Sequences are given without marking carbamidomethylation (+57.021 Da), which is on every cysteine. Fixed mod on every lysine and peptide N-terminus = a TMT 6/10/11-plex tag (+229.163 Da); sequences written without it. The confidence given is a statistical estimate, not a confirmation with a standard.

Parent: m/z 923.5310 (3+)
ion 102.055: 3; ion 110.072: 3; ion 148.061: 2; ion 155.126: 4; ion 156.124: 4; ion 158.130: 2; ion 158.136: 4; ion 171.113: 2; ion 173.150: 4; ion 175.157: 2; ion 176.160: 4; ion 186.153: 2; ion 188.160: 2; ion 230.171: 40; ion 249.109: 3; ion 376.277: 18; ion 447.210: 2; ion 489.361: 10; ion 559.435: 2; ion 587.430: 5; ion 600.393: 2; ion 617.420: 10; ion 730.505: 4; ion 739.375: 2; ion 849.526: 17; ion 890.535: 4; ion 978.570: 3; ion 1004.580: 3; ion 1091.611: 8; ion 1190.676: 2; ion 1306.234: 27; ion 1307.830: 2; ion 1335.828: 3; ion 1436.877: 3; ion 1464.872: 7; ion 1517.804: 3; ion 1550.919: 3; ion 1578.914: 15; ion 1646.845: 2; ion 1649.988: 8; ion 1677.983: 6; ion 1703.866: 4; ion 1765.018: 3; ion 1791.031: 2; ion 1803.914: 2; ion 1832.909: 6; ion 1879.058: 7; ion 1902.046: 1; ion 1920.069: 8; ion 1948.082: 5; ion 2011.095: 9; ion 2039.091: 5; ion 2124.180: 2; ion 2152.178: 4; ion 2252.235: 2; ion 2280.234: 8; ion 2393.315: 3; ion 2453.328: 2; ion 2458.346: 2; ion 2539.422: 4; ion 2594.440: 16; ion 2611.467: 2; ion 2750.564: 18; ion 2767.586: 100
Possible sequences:
1) KFDEKENVSNCIQLK [99%]
Modifications: only the fixed ones; Formula: C111[13C]16H210N26[15N]4O35S; Theoretical neutral mass: 2767.5714 Da; Cleavages seen: 13 of 14; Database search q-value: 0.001; Organism: Homo sapiens; Precursor neutral mass: 2767.571 Da
Identified fragments: {"102.055": "immonium E", "230.171": "cleaved tag", "376.277": "y1", "489.361": "y2", "559.435": "a1", "587.430": "b1", "600.393": "y3-NH3", "617.420": "y3", "730.505": "y4", "849.526": "b3", "890.535": "y5", "978.570": "b4", "1004.580": "y6", "1091.611": "y7", "1190.676": "y8", "1307.830": "a5", "1335.828": "b5", "1436.877": "a6", "1464.872": "b6", "1550.919": "a7", "1578.914": "b7", "1649.988": "a8", "1677.983": "b8", "1765.018": "b9", "1791.031": "y11", "1879.058": "b10", "1902.046": "y12-H2O", "1920.069": "y12", "2011.095": "a11", "2039.091": "b11", "2124.180": "a12", "2152.178": "b12", "2252.235": "a13", "2280.234": "b13", "2393.315": "b14"}

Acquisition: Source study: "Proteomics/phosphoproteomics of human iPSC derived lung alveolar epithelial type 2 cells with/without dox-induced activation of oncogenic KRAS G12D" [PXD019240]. The material is from Homo sapiens. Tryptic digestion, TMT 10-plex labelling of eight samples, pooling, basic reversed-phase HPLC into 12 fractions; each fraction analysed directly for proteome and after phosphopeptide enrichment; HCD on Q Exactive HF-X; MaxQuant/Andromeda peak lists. Conditions of this sample: strain: iPSC line with NKX2-1 GFP and SFTPC tdTomato reporters; material: iPSC-derived alveolar epithelial type 2 cells; genotype: doxycycline-inducible KRAS G12D in AAVS1; extract: whole proteome; tmt mix: doxycycline vs vehicle. The digestion used trypsin. The instrument used was Q Exactive HF-X. Fragment m/z values are singly charged equivalents where a charge could be assigned, and as recorded otherwise.